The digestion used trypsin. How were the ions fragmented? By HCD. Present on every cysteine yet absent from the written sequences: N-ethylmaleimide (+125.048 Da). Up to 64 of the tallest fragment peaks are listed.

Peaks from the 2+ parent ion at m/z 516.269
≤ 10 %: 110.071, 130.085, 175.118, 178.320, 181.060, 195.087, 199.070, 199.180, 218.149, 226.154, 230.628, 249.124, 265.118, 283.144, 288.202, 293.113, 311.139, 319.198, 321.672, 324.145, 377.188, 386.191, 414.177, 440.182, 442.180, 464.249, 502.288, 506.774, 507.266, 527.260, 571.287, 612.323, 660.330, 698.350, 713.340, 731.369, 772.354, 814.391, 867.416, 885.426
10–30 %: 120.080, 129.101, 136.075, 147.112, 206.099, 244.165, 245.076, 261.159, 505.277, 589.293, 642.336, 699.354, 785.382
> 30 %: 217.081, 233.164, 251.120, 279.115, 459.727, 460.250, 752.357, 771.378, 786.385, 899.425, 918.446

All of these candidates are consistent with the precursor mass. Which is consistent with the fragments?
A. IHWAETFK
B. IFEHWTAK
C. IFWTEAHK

Select B (IFEHWTAK). How many b and y ions match? 4 for A, 15 for B and 7 for C.

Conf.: 0.99
Ion assignments: y6 at 771.378, y7^2+ at 459.727, y7 at 918.446, a2 at 233.164, y5 at 642.336, immonium F at 120.080, b2 at 261.159, y4 at 505.277, y1 at 147.112, y1-18 at 129.101, precursor-18^2+ at 507.266, y6-18^2+ at 377.188, y2 at 218.149, y1-17 at 130.085, y6^2+ at 386.191, immonium H at 110.071, y3 at 319.198, b7 at 885.426, b6 at 814.391, y5^2+ at 321.672, internal FEH at 414.177, b4 at 527.260, b5 at 713.340, b7-18 at 867.416